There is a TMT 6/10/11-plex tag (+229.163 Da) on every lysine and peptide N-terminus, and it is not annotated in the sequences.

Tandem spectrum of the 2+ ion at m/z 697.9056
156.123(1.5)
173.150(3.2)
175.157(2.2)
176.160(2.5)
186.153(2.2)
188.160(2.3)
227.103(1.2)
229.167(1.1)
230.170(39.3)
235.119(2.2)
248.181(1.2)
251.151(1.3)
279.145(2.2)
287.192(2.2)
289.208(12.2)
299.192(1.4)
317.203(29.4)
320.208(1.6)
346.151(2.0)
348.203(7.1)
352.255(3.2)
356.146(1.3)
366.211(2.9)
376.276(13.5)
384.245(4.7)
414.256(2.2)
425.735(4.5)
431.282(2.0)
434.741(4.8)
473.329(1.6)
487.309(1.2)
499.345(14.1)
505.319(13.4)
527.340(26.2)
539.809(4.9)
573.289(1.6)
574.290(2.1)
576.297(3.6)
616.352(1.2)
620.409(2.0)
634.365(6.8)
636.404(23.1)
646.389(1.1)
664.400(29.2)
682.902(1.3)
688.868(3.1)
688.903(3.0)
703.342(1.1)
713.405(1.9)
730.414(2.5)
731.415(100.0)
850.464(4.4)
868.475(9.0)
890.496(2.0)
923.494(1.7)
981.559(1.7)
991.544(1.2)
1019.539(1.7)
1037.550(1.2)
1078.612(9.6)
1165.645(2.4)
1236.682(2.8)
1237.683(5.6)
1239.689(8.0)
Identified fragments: y(4) at 731.42; cleaved tag at 230.17; b(1) at 317.20; b(4) at 664.40; b(3) at 527.34; a(4) at 636.40; a(3) at 499.35; y(1) at 376.28; y(2) at 505.32; a(1) at 289.21; y(7) at 1078.61; y(5) at 868.48; int PLH at 348.20; y(3) at 634.37; y(7)^2 at 539.81; y(5)^2 at 434.74; y(5)-H2O^2 at 425.74; y(5)-H2O at 850.46; precursor-H2O^2 at 688.90; y(4)^2 at 366.21; int HP at 235.12; b(2) at 414.26; b(6) at 890.50; y(4)-H2O at 713.41; y(6) at 981.56; b(7) at 1019.54; int LH at 251.15; int PEE at 356.15; y(3)-H2O at 616.35; y(2)-H2O at 487.31; int PE at 227.10; a(7) at 991.54; b(4)-H2O at 646.39; int PLHPEE at 703.34
Peptide: SPLHPEEK
Certainty: near certain
Mods: only the fixed ones | Calculated monoisotopic mass: 1393.7971 Da | Precursor mass error: -0.3 ppm | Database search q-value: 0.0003

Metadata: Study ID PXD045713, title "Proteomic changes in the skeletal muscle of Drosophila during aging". The sample originates from Drosophila melanogaster. Experimental condition: run type: fraction series; strain: w1118; material: thorax (skeletal muscle), male; mixed conditions: age 1 week and 8 weeks; fraction: 13. Proteolytic enzyme: trypsin. Instrument and fragmentation method: Orbitrap Fusion, HCD.